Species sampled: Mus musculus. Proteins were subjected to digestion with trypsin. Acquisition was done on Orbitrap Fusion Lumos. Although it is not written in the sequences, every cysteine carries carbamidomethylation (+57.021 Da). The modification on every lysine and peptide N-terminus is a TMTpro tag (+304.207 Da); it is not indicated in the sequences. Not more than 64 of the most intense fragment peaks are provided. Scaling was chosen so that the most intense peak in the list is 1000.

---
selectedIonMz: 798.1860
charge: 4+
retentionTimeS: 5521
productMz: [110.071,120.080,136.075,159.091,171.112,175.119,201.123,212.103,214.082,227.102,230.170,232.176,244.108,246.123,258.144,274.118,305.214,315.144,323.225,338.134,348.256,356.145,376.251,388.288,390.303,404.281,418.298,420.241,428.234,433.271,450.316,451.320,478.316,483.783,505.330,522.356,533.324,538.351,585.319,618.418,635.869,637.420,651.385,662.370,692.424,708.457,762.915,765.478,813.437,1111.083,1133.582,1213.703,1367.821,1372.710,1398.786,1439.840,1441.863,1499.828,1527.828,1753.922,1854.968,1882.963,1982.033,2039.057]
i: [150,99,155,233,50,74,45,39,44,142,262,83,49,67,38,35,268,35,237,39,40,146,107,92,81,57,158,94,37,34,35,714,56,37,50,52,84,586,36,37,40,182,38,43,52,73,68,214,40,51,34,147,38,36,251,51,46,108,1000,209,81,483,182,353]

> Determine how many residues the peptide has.
Peptide length = 21 residues.

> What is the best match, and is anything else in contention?
- AFKEEGQEPEEVGISWGAVSK: secure

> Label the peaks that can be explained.
451.320 [y1+] | 538.351 [y2+] | 637.420 [y3+] | 708.457 [y4+] | 765.478 [y5+] | 376.251 [b1+] | 478.316 [b3++] | 1213.703 [b5+] | 635.869 [b6++] | 1398.786 [b7+] | 1527.828 [b8+] | 1753.922 [b10+] | 1882.963 [b11+] | 1982.033 [b12+] | 2039.057 [b13+] | 1111.083 [b15-H2O++] | 348.256 [a1+] | 1499.828 [a8+] | 1854.968 [a11+] | 171.112 [internal-GI] | 201.123 [internal-IS] | 227.102 [internal-EP] | 244.108 [internal-WG] | 246.123 [internal-SW-CO] | 258.144 [internal-GIS] | 274.118 [internal-SW] | 315.144 [internal-WGA] | 338.134 [internal-EPE-H2O] | 356.145 [internal-EPE] | 120.080 [imm. F] | 159.091 [imm. W] | 305.214 [cleaved tag]